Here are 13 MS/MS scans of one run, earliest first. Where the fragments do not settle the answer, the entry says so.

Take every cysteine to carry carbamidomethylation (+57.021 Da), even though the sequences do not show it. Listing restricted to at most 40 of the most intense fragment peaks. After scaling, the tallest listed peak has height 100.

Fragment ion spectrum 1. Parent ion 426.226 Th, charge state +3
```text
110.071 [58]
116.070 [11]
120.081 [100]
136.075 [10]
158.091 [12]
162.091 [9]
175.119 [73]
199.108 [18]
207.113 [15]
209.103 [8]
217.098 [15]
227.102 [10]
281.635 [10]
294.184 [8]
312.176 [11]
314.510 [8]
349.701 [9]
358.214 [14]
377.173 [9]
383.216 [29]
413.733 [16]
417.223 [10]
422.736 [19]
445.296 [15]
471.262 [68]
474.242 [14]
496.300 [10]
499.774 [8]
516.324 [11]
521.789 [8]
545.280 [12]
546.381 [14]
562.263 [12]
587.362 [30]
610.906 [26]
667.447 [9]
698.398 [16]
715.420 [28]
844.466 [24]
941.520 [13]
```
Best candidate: FSTPEQAAK(me2)NR 0.85
Mods: dimethylation on K9 | Calculated monoisotopic mass: 1275.6571 Da
Annotation:
F immonium	120.08
y1-17	158.09
y1	175.12
internal TP	199.11
a2	207.11
b2-18	217.10
internal PE	227.10
y5^2	294.18
y8^3	314.51
y6-17^2	349.70
y6^2	358.21
y7-18^2	413.73
y7^2	422.74
y8^2	471.26
y4	516.32
y9^2	521.79
y5	587.36
y6-17	698.40
y6	715.42
y7	844.47
y8	941.52

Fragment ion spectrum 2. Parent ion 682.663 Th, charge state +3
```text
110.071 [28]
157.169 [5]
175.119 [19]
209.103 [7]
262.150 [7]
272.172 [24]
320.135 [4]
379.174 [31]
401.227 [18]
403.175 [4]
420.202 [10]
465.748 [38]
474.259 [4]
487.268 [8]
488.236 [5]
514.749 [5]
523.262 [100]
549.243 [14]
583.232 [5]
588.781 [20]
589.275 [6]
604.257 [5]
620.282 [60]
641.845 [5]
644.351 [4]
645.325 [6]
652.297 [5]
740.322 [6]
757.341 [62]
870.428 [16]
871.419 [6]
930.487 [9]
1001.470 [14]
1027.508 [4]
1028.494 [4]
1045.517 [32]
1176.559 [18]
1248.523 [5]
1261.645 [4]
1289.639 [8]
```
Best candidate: DESK(me2)K(me2)TANDMIHAENMR 0.85
Mods: dimethylation on K4 and dimethylation on K5 | Calculated monoisotopic mass: 2044.9670 Da
Annotation:
H immonium	110.07
y1	175.12
internal HA	209.10
y6^2	379.17
y3-17	403.18
y3	420.20
b8^2	465.75
b4	488.24
b9-17^2	514.75
b9^2	523.26
y4	549.24
b10^2	588.78
y5	620.28
b11^2	645.33
y6	757.34
y7	870.43
b8	930.49
y8	1001.47
b9-18	1027.51
b9-17	1028.49
b9	1045.52
b10	1176.56
a11	1261.65
b11	1289.64

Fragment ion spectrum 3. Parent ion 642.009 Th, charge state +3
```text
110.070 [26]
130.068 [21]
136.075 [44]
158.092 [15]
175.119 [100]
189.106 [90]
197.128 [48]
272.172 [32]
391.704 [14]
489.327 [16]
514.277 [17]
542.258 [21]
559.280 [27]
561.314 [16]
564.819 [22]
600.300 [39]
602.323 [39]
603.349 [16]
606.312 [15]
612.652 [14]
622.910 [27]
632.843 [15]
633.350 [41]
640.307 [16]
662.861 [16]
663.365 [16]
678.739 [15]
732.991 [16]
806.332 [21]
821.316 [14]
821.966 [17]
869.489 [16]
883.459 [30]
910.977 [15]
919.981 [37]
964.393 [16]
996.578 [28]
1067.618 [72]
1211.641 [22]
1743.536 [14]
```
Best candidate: (me2)-GK(me2)GEGDLSQLSK(me2)QYSSR 0.40
Annotation:
Y immonium	136.08
y1-17	158.09
y1	175.12
b8-18^2	391.70
b6	600.30
y10^2	606.31
y5	640.31
y11^2	662.86
y11^2 13C	663.37
y7	883.46
y16-18^2	910.98
y16^2	919.98
y10	1211.64

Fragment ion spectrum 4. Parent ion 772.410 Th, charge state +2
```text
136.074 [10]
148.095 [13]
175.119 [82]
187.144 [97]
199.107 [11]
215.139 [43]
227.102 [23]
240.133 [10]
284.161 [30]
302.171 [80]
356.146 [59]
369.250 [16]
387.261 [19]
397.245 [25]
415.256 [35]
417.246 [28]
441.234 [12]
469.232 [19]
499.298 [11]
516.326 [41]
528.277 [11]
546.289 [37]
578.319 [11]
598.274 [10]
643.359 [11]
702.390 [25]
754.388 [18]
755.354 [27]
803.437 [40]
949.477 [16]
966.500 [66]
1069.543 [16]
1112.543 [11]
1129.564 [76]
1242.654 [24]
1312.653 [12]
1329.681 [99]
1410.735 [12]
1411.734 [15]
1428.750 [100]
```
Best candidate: (me2)-SVSLYYTGEK(me2)GQR 0.90
Mods: dimethylation on the N-terminus and dimethylation on K10 | Calculated monoisotopic mass: 1542.8042 Da
Annotation:
Y immonium	136.07
y1	175.12
a2	187.14
b2	215.14
b3-18	284.16
b3	302.17
a4	387.26
b4-18	397.25
b4	415.26
y4-17	499.30
y4	516.33
b5	578.32
y6	702.39
y7	803.44
y8-17	949.48
y8	966.50
y9-17	1112.54
y9	1129.56
y10	1242.65
y11-17	1312.65
y11	1329.68
y12-18	1410.74
y12-17	1411.73
y12	1428.75

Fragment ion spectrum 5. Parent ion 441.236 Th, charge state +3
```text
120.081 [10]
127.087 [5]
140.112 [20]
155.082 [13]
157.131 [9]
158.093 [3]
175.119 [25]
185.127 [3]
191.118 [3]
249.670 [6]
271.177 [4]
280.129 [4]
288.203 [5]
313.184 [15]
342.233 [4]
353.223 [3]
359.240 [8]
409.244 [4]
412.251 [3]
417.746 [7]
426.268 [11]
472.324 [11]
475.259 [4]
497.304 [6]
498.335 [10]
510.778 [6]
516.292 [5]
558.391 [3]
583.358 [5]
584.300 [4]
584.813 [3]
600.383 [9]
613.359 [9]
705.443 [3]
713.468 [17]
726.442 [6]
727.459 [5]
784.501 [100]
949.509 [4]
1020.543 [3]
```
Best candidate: GPFADENFK(me2)LR 0.85
Mods: dimethylation on K9 | Calculated monoisotopic mass: 1320.6826 Da
Annotation:
F immonium	120.08
a2	127.09
b2	155.08
y1-17	158.09
y1	175.12
y2-17	271.18
y2	288.20
y5^2	353.22
y6^2	417.75
y7^2	475.26
y8^2	510.78
y5	705.44
y7	949.51
y8	1020.54

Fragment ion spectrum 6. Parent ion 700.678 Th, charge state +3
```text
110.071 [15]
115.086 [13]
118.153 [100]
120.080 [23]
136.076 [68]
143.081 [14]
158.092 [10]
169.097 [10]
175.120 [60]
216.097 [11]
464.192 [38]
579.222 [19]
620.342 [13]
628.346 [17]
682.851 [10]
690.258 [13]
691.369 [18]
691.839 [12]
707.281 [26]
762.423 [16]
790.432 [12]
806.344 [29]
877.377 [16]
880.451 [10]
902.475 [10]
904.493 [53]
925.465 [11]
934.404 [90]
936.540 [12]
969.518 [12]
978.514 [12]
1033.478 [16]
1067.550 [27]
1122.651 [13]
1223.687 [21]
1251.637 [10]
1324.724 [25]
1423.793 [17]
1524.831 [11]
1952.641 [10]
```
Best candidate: AAAYSK(me2)LGNYVGAVQDCER 0.85
Mods: dimethylation on K6 | Calculated monoisotopic mass: 2099.0106 Da
Annotation:
a2	115.09
Y immonium	136.08
b2	143.08
y1-17	158.09
y1	175.12
y3	464.19
y4	579.22
b6	620.34
y5-17	690.26
y5	707.28
b8	790.43
y6	806.34
y7	877.38
b9	904.49
y8	934.40
y9	1033.48
b10	1067.55

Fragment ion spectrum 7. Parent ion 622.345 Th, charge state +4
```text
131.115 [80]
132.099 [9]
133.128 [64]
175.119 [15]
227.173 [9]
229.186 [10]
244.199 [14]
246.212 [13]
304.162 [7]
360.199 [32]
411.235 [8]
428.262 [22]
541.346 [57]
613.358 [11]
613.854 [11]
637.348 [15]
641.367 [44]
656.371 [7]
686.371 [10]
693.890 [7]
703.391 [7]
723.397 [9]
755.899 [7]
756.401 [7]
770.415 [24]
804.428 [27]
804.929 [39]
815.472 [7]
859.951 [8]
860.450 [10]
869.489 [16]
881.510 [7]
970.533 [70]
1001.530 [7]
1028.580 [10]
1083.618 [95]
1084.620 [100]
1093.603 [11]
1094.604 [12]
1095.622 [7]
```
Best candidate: ELK(me2)ESAPFAVIGSNTVVEAK(me2)GQR 0.35
Annotation:
y1	175.12
y3	360.20
y12^2	637.35
b6	686.37
y13^2	693.89
y7	815.47
b9	1001.53

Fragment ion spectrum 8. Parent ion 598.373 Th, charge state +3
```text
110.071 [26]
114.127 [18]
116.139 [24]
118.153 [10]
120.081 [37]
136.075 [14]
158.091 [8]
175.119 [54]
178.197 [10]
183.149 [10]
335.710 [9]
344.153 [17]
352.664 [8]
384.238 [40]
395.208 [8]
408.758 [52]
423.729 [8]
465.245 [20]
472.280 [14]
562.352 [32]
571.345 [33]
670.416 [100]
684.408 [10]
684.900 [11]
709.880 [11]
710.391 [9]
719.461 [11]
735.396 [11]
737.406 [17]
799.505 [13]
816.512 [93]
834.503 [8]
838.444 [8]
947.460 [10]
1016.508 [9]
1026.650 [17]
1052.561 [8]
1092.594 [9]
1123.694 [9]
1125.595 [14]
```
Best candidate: ESK(me2)VVVPPLPGK(me2)AFLR 0.35
Annotation:
F immonium	120.08
y1-17	158.09
y1	175.12
b6^2	335.71
b7^2	384.24
y7^2	408.76
b4	472.28
y10^2	562.35
b5	571.35
b6	670.42
y6	719.46
y7	816.51
y9	1026.65
y10	1123.69

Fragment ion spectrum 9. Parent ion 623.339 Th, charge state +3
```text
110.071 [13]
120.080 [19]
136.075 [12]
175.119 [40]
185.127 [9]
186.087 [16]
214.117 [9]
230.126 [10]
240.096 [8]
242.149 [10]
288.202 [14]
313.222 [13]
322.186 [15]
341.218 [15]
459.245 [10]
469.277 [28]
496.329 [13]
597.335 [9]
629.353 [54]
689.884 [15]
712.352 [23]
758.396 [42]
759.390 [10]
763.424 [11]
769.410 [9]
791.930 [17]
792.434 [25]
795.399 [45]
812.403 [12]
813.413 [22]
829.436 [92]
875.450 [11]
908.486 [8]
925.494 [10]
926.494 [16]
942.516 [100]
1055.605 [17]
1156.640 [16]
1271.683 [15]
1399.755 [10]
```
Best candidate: no reliable match

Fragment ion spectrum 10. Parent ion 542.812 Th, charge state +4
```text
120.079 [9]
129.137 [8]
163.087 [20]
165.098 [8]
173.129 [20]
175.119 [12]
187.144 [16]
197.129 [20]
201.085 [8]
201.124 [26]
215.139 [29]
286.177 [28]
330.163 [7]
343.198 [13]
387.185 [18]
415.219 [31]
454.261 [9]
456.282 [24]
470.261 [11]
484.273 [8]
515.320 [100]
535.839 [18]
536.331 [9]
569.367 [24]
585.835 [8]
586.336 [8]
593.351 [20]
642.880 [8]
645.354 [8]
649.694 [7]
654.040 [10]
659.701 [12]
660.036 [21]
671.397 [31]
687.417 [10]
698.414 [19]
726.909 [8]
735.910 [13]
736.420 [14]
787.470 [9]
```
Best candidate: K(me2)ELGLEEGVDNLK(me2)ALIQSR 0.85
Mods: dimethylation on K1 and dimethylation on K13 | Calculated monoisotopic mass: 2167.2212 Da
Annotation:
a1	129.14
y1	175.12
b2	286.18
b4	456.28
y9^2	535.84
b5	569.37
y10^2	593.35
y11^2	642.88
y12^2	671.40
y6	687.42
b6	698.41
y13-18^2	726.91

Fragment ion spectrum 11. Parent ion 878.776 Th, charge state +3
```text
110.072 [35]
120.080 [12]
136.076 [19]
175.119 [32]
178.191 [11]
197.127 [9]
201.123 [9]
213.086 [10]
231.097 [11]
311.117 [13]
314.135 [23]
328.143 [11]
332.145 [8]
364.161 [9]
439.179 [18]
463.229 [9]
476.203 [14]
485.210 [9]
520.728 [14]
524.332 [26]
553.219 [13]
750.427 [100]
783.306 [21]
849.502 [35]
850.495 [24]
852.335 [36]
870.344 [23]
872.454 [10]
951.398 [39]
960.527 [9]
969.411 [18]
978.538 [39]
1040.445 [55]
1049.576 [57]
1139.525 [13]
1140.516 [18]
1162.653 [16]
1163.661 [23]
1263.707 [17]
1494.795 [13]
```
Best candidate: (me2)-M(ox)HQNTESVAVTETLAEVPEHVLR 0.40
Annotation:
H immonium	110.07
y1	175.12
internal VP	197.13
internal VT	201.12
internal TE-18	213.09
internal TE	231.10
internal TET-18	314.14
internal TET	332.15
internal PEH	364.16
internal VPEH	463.23
y4	524.33
y6	750.43
y7	849.50
y8-18	960.53
y8	978.54
y9	1049.58
y10	1162.65
y10 13C	1163.66
y11	1263.71

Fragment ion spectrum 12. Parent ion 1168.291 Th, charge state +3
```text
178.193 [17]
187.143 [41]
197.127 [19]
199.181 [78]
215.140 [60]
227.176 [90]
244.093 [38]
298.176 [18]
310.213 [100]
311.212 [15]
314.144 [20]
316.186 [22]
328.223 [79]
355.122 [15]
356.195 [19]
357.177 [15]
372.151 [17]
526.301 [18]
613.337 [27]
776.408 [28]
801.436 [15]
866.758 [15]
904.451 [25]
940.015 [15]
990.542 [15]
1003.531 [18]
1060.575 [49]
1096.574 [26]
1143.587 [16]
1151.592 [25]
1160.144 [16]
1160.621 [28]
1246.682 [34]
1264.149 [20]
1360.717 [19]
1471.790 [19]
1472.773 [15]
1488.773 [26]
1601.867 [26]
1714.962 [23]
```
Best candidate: IITITGTQDQIQNAQYLLQNSVK(me2)QYSGK(me2)FF 0.40
Annotation:
internal IT-28	187.14
internal IT-18	197.13
a2	199.18
internal IT	215.14
b2	227.18
internal QD	244.09
internal TIT-18	298.18
b3-18	310.21
internal QNA	314.14
internal TIT	316.19
b3	328.22
internal IQN	356.20
internal DQI	357.18
internal QDQ	372.15
y4	526.30
y5	613.34
y6	776.41
y13^2	801.44
y7	904.45
y16^2	1003.53
y8	1060.58
y19-17^2	1151.59
y10	1246.68
y11	1360.72
y25-17^2	1472.77
y12	1488.77
y13	1601.87
y14	1714.96

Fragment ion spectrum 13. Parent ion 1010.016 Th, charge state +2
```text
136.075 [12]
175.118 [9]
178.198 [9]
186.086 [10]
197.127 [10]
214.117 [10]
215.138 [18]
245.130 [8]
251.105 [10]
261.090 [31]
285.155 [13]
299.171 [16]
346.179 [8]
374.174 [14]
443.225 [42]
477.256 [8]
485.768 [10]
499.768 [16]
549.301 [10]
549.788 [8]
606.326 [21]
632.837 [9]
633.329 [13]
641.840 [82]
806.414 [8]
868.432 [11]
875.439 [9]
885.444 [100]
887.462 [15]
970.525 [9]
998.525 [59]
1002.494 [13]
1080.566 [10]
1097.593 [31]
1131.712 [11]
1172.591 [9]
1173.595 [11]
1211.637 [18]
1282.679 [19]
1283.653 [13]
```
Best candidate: ALK(me2)NNSNDIVNAIMELTM 0.35
Annotation:
internal NA	186.09
internal LT-18	197.13
internal VN	214.12
internal LT	215.14
internal IM	245.13
y2	251.11
internal ME	261.09
internal VNA	285.16
internal NAI	299.17
y3-18	346.18
internal IME	374.17
b9^2	499.77
b10^2	549.30
b11^2	606.33
b12-18^2	632.84
b12-17^2	633.33
b12^2	641.84
b8	885.44
b9	998.53
b10-17	1080.57
b10	1097.59
b11	1211.64
b12	1282.68

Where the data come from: The sample was sourced from Mus musculus. Sample details: strain: C57BL/6; material: primary cortical neurons (embryonic, 7 days in vitro); medium: neurobasal medium with B27; extract: N-terminal peptide enrichment (TAILS); fraction: fraction 2. Digestion protease: trypsin. How were the spectra acquired? On LTQ Orbitrap, using HCD.